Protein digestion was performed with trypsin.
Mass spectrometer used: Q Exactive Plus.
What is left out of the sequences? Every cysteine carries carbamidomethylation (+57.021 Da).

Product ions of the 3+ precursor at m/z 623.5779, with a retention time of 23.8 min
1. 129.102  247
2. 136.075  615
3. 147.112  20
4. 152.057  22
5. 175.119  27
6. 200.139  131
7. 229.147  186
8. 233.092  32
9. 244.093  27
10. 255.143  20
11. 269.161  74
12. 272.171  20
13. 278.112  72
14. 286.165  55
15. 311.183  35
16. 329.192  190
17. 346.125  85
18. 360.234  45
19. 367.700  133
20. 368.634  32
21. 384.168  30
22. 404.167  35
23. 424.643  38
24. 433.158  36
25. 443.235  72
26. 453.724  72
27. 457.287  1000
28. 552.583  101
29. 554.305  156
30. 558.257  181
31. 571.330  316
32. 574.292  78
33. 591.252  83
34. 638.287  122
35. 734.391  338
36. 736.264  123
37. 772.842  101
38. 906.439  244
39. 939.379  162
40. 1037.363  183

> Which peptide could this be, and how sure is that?
KAS(+79.97)GS(+79.97)ENEGDYNPGRK (99%)

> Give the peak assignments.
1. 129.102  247 y1-H2O
2. 136.075  615 imm Y
3. 147.112  20 y1
4. 152.057  22 unassigned
5. 175.119  27 unassigned
6. 200.139  131 b2
7. 229.147  186 y4++
8. 233.092  32 unassigned
9. 244.093  27 internal EN
10. 255.143  20 unassigned
11. 269.161  74 b3-H3PO4
12. 272.171  20 unassigned
13. 278.112  72 internal YN
14. 286.165  55 y5++
15. 311.183  35 internal PGR
16. 329.192  190 unassigned
17. 346.125  85 unassigned
18. 360.234  45 y3
19. 367.700  133 y6++
20. 368.634  32 b7-H3PO4++
21. 384.168  30 unassigned
22. 404.167  35 unassigned
23. 424.643  38 unassigned
24. 433.158  36 b8-H3PO4++
25. 443.235  72 unassigned
26. 453.724  72 y8++
27. 457.287  1000 y4
28. 552.583  101 unassigned
29. 554.305  156 y5-NH3
30. 558.257  181 unassigned
31. 571.330  316 y5
32. 574.292  78 unassigned
33. 591.252  83 unassigned
34. 638.287  122 unassigned
35. 734.391  338 y6
36. 736.264  123 b7-H3PO4
37. 772.842  101 unassigned
38. 906.439  244 y8
39. 939.379  162 unassigned
40. 1037.363  183 b10-H3PO4

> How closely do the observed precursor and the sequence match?
Since the calculated m/z is 623.5786, the error works out to -1.1 ppm.

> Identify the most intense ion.
What appears at m/z 457.287 is y4, namely the last 4 residues (PGRK), charge 1+.